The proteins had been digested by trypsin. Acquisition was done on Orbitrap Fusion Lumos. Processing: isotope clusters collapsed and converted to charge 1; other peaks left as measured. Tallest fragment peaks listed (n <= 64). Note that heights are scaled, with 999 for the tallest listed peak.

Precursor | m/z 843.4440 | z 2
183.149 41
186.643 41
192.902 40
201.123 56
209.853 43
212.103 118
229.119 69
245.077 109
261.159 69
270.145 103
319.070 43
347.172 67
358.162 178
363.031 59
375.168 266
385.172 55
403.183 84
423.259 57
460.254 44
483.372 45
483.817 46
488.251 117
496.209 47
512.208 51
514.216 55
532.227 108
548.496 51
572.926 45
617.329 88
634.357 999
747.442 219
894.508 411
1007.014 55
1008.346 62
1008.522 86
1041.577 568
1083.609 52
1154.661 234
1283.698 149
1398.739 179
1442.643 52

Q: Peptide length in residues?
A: The peptide has 14 residues.

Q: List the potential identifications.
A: SSLDELFFLPNYIK, very high

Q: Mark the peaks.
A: 423.259 (y3 +YIK); 634.357 (y5 +PN); 747.442 (y6 +L); 894.508 (y7 +F); 1041.577 (y8 +F); 1154.661 (y9 +L); 1283.698 (y10 +E); 1398.739 (y11 +D); 403.183 (b4); 532.227 (b5 +E); 617.329 (y5-NH3); 270.145 (b3-H2O); 385.172 (b4-H2O); 514.216 (b5-H2O); 201.123 (int(SL)); 212.103 (int(PN)); 229.119 (int(LD)); 245.077 (int(DE)); 261.159 (int(LF)); 358.162 (int(LDE)); 375.168 (int(PNY)); 488.251 (int(LPNY))

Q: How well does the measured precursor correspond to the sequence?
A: Computed m/z 843.4429, giving +1.3 ppm error.

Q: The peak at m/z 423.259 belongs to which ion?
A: Assignment for m/z 423.259: y3, i.e. the last 3 residues (YIK), charge 1+.

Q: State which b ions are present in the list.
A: b4 and b5.

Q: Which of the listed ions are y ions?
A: y3, y5, y6, y7, y8, y9, y10 and y11.